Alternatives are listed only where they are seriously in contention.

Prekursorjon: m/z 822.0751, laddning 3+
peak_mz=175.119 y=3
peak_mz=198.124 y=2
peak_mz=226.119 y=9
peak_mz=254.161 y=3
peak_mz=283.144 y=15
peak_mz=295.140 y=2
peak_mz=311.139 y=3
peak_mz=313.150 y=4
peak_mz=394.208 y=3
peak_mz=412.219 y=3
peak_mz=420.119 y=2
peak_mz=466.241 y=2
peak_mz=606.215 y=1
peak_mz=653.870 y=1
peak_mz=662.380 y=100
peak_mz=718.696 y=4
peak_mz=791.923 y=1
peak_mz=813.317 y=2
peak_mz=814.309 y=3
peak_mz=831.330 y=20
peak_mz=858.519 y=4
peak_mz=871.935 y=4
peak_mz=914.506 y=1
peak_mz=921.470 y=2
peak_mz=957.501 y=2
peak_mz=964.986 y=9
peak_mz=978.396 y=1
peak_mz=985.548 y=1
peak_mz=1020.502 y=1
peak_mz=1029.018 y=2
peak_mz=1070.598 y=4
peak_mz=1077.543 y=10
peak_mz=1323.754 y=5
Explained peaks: y1 +R 175.119, y7 858.519, y9 +PD 1070.598, y11 +PR 1323.754, y11^2 662.380, y14^2 +SGD 791.923, y15^2 +C(cam) 871.935, y16^2 +V 921.470, y17^2 +S 964.986, y18^2 +Q 1029.018, y19^2 +P 1077.543, y19^3 718.696, b2 +YF 311.139, y11-17^2 653.870, y18-17^2 1020.502, a2 283.144, internal PQ-28 198.124, internal PQ 226.119, internal PR 254.161, internal PQS-18 295.140, internal PQS 313.150, internal PQSV 412.219, internal C(cam)SGD 420.119, internal DPRP 466.241
Proposed peptide: YFPQSVC(cam)SGDPRPDSVVLWVR
Posterior probability: 0.99
Other possibilities: none close
Modifications: carbamidomethylation on C7 | Calculated monoisotopic mass: 2463.2005 Da | Error: +1.2 ppm | Share of listed intensity explained: 85% | Cleavages seen: 10 of 20 | Protein: Alkaline phosphatase (MXAN_1389, Q1DCH7) | Organism: Myxococcus xanthus | Neutral mass: 2463.203 Da | Order not shown by the fragments: Y1-F2, S8-D10, P11-R12, P13-D14, S15-V20

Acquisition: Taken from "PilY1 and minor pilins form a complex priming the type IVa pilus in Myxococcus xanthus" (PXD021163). Species sampled: Myxococcus xanthus DK 1622. The sample: strain: DK1622 derivative. Digested with trypsin. Spectra were acquired on Q Exactive.